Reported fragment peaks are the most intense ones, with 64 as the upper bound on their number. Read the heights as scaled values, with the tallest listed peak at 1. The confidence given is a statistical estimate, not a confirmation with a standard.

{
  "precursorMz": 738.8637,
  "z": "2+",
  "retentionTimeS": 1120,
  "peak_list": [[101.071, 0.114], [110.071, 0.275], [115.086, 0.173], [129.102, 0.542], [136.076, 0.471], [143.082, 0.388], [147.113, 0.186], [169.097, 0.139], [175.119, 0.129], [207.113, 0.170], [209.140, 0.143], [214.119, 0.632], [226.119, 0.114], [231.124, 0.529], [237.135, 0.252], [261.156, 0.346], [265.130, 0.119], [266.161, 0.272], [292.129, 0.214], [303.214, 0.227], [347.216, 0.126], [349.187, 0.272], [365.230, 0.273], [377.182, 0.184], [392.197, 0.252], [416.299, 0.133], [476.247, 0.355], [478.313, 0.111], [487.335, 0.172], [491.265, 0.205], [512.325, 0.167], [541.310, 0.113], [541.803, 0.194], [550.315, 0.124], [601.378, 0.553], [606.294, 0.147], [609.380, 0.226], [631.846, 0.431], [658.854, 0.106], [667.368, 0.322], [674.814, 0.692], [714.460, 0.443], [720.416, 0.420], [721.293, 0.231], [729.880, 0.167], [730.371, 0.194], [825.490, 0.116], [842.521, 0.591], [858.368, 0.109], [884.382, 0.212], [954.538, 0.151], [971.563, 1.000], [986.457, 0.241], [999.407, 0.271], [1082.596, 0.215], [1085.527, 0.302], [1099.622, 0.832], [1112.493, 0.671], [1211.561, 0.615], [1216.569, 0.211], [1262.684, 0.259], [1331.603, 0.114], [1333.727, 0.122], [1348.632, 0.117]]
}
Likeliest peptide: KHVLDYDDVMNK (0.99)
Mods: none
Molecular formula: C64H101N17O21S
Theoretical neutral mass: 1475.7079 Da
Precursor mass error: +3.4 ppm
Explained intensity: 37%
Protein match: Protein translocase subunit SecA (secA, B2UPV6)
Location: 788-799
Organism: Akkermansia muciniphila
Order not shown by the fragments: Y6-D7
Peak labels: imm. H 110.071, y1-H2O 129.102, imm. Y 136.076, y1 147.113, y2 261.156, b2 266.161, b3-H2O 347.216, b3 365.230, y3 392.197, b4 478.313, y4 491.265, y5 606.294, y11++ 674.814, y7 884.382, b8 986.457, y8 999.407, b9 1085.527, y9 1112.493, y10 1211.561, b10 1216.569, y11-NH3 1331.603, y11 1348.632
Likely co-fragmented peptide: AAAYQEQINAIRK [z=2] - b2 143.082, b3 214.119, y2 303.214, b4 377.182, y3 416.299, y4 487.335, y5 601.378, y6 714.460, y7 842.521, y8 971.563, y9 1099.622, y10 1262.684, y11 1333.727

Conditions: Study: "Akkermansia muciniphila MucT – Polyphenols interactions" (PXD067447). Species sampled: Akkermansia muciniphila ATCC BAA-835. The sample: strain: MucT (ATCC BAA-835); material: cells; medium: basal medium; treatment: vehicle control; time: 12 h. Proteolysis: trypsin. MS/MS on Orbitrap Exploris 480, fragmentation by HCD.